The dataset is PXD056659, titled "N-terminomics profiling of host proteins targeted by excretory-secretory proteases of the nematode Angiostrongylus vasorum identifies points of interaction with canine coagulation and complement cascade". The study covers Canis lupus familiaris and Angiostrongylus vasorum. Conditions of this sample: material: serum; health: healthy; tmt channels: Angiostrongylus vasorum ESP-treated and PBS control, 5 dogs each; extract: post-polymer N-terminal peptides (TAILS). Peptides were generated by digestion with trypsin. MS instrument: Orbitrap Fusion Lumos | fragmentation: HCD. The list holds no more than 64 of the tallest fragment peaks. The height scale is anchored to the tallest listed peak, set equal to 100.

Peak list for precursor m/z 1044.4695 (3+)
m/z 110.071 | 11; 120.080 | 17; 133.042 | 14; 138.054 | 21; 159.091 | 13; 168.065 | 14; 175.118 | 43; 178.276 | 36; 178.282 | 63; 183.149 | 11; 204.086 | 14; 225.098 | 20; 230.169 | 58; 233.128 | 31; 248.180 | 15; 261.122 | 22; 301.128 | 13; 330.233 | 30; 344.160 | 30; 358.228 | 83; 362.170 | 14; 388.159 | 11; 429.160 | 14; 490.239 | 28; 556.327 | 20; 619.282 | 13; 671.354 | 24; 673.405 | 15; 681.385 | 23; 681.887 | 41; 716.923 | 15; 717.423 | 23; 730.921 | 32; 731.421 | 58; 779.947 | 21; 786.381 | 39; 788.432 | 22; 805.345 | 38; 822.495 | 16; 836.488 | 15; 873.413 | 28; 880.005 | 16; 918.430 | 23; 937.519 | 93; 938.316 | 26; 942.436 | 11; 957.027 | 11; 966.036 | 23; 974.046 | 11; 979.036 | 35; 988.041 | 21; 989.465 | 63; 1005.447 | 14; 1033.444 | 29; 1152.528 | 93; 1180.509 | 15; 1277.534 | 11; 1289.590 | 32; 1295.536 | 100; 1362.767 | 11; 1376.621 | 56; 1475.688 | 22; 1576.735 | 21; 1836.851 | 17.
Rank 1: (+229.16)-QPTDDSC(+57.02)FDPYTVSHYAIGEEWER (prob. 0.99)
Modifications: a TMT 6/10/11-plex tag on the N-terminus and carbamidomethylation on C7 | Elemental formula: C135[13C]4H196N33[15N]O47S | Precursor error: +1.6 ppm | Matched intensity: 61% | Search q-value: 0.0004 | Measured neutral mass: 3130.387 Da
Identified fragments: 110.071 is H immonium, 120.080 is F immonium, 133.042 is C(cam) immonium, 159.091 is W immonium, 175.118 is y1, 225.098 is SH internal, 230.169 is whole tag, 233.128 is PY-CO internal, 261.122 is PY internal, 301.128 is HY internal, 330.233 is a1, 344.160 is PYT-H2O internal, 358.228 is b1, 362.170 is PYT internal, 388.159 is SHY internal, 429.160 is PTDD internal, 490.239 is y3, 556.327 is b3, 619.282 is y4, 671.354 is b4, 786.381 is b5, 805.345 is y6, 873.413 is b6, 918.430 is y7, 989.465 is y8, 1005.447 is a7, 1033.444 is b7, 1152.528 is y9, 1180.509 is b8, 1277.534 is b9-H2O, 1289.590 is y10, 1295.536 is b9, 1376.621 is y11, 1475.688 is y12, 1576.735 is y13, 1836.851 is y15